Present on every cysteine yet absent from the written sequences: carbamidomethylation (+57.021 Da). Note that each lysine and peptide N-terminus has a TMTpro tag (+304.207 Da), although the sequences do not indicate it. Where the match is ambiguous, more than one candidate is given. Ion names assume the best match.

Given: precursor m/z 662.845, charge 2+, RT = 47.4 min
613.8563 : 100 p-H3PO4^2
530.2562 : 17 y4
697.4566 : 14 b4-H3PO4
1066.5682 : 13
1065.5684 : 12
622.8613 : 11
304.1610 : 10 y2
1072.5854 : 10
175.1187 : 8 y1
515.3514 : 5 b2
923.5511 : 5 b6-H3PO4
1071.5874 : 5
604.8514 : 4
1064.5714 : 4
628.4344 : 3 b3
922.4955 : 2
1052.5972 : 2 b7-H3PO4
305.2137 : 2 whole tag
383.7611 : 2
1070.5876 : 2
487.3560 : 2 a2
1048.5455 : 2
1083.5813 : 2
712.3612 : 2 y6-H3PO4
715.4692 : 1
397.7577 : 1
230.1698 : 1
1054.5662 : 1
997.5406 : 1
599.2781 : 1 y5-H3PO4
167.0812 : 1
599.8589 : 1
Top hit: PLLS(+79.97)PEER
Confidence: 0.99
Mods: phosphorylation on S4
Elemental formula: C49[13C]7H95N12[15N]2O20P
Monoisotopic mass: 1323.6760 Da
Explained intensity: 69%
Protein's organism: Homo sapiens
Precursor neutral mass: 1323.675 Da
Order not fixed by the main ion series: P1-L2, P5-E6

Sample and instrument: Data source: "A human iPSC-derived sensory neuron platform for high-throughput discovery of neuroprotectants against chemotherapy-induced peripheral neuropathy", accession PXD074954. The sample was prepared from Homo sapiens. Sample conditions: run type: fraction series; extract: Fe-NTA phosphopeptide enrichment; fraction: 14. The digest was prepared with trypsin. MS instrument: Orbitrap Ascend | fragmentation: HCD.